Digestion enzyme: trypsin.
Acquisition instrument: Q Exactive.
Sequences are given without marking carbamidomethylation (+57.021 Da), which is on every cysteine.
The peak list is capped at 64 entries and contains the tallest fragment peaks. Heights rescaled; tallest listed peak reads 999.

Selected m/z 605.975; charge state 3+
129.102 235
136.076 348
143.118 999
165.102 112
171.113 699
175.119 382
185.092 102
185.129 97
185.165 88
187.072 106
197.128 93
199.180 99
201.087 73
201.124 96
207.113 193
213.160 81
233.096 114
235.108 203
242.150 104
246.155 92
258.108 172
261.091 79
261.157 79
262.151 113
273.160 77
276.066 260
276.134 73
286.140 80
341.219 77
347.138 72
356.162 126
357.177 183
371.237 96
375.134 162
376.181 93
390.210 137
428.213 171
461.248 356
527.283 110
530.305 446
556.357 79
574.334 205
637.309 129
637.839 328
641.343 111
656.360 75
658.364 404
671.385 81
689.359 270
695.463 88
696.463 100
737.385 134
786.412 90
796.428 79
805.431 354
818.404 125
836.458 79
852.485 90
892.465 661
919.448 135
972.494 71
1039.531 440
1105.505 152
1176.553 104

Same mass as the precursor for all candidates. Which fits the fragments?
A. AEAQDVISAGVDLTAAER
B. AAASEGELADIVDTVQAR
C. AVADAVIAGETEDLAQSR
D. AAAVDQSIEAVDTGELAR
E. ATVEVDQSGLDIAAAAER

It's C: AVADAVIAGETEDLAQSR. Matching b and y ions: 2 for A, 4 for B, 15 for C, 4 for D and 1 for E.

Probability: 99%
Annotated peaks:
143.12	a2
171.11	b2
175.12	y1
242.15	b3
258.11	int. ADA
262.15	y2
286.14	int. VAD
341.22	int. VIAG
357.18	b4
390.21	y3
428.21	b5
461.25	y4
527.28	b6
574.33	y5
689.36	y6
818.40	y7
919.45	y8
1105.51	y10
1176.55	y11